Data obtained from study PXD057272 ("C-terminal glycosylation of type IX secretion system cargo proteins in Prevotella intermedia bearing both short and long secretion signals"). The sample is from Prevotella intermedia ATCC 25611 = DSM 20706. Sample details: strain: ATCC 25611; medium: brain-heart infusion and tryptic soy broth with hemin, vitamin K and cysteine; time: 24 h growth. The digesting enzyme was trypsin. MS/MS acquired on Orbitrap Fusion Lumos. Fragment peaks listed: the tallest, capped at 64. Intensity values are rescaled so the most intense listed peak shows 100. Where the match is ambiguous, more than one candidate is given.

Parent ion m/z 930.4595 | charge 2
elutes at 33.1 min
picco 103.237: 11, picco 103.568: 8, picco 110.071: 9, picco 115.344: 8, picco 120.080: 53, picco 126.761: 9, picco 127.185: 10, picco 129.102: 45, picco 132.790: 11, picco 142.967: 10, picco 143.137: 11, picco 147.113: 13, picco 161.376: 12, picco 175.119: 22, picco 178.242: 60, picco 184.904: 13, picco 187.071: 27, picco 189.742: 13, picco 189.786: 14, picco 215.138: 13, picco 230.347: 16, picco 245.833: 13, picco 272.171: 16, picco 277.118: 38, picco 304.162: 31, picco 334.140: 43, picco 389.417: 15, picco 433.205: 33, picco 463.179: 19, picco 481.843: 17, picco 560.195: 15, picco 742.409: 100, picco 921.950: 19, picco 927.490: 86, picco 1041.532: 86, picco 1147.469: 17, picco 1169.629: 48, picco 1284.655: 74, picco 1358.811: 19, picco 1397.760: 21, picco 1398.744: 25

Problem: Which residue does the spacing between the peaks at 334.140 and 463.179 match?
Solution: Observed 129.039, residue mass 129.043, matched to glutamate (E).

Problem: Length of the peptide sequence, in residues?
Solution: 16 residues in total.

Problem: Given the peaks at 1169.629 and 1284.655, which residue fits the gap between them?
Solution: The distance between the peaks is 115.026, which fits the residue mass of aspartate (D), 115.027.

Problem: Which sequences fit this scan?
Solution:
#1 GEFELDKNGQPIVEER (0.99)

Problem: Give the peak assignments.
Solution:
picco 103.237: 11 [?], picco 103.568: 8 [?], picco 110.071: 9 [?], picco 115.344: 8 [?], picco 120.080: 53 [imm(F)], picco 126.761: 9 [?], picco 127.185: 10 [?], picco 129.102: 45 [?], picco 132.790: 11 [?], picco 142.967: 10 [?], picco 143.137: 11 [?], picco 147.113: 13 [?], picco 161.376: 12 [?], picco 175.119: 22 [y1], picco 178.242: 60 [?], picco 184.904: 13 [?], picco 187.071: 27 [b2], picco 189.742: 13 [?], picco 189.786: 14 [?], picco 215.138: 13 [?], picco 230.347: 16 [?], picco 245.833: 13 [?], picco 272.171: 16 [?], picco 277.118: 38 [internal EF], picco 304.162: 31 [y2], picco 334.140: 43 [b3], picco 389.417: 15 [?], picco 433.205: 33 [y3], picco 463.179: 19 [b4], picco 481.843: 17 [?], picco 560.195: 15 [?], picco 742.409: 100 [y6], picco 921.950: 19 [parent-NH3^2], picco 927.490: 86 [y8], picco 1041.532: 86 [y9], picco 1147.469: 17 [?], picco 1169.629: 48 [y10], picco 1284.655: 74 [y11], picco 1358.811: 19 [?], picco 1397.760: 21 [?], picco 1398.744: 25 [?]

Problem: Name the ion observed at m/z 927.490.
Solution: m/z 927.490 is due to y8, that is, the last 8 residues (GQPIVEER), charge 1+.

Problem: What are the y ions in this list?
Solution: y1, y2, y3, y6, y8, y9, y10 and y11.